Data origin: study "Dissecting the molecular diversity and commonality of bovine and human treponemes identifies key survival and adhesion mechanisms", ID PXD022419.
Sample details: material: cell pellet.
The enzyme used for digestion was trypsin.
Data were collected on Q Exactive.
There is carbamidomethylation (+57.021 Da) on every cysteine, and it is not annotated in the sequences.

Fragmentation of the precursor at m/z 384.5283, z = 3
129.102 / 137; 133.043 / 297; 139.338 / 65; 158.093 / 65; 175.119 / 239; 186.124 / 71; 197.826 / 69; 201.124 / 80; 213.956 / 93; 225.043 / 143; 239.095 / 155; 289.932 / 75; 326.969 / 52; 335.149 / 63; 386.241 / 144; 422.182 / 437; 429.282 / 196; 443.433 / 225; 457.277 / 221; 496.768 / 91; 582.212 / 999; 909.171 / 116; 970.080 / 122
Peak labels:
y4 582.212
y3 422.182
immonium C(cam) 133.043
y1 175.119
b5 457.277
a5 429.282
b4 386.241
int. SI 201.124
b2 186.124
y1-17 158.093
y2 335.149
Top candidate: KGSIALCSCR (prob. 0.99)
Modifications: only the fixed ones
Formula: C45H82N16O15S2
Calculated mass: 1150.5587 Da
Cleavages seen: 7 of 9
Observed mass: 1150.563 Da